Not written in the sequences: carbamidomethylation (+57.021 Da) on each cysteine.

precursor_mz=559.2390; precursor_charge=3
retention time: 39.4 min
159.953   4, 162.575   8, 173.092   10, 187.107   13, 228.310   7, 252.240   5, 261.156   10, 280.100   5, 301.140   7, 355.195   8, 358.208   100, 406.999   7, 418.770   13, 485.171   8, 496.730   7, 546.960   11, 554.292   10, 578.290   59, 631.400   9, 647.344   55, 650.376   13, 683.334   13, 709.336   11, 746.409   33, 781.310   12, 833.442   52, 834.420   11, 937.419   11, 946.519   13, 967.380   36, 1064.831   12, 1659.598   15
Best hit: KQS[Phospho]EVEADMGYPGGK, probability 0.90
Modifications: phosphorylation on S3
Calculated monoisotopic mass: 1674.6961 Da
Precursor mass error: -0.5 ppm
Backbone bonds with an ion: 5 of 14
Neutral mass: 1674.695 Da
Residues whose order the peaks leave open: K1-E6, A7-D8, G10-Y11, G13-K15
What each peak is:
y4	358.21
y6	578.29
b8	967.38
b6-H3PO4	683.33
y2-NH3	187.11
b6	781.31
y7	709.34
b5-H3PO4	554.29
y3	261.16

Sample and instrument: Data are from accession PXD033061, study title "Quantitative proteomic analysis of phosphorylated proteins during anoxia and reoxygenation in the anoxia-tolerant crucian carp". The sample comes from Carassius carassius. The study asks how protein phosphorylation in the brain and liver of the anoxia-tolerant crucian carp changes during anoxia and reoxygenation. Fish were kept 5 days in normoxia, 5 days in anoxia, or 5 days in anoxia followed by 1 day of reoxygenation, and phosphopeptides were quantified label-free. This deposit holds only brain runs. Brain tissue lysed, acetone-precipitated, reduced, alkylated and trypsin-digested; phosphopeptides enriched on TiO2; nano-LC C18 50 cm, 180 min gradient; Q Exactive data-dependent top-10 HCD, label-free quantitation. Recorded for this sample: material: brain; extract: phosphopeptides (TiO2 enrichment). The peptides come from proteins digested with trypsin. Measured on Q Exactive.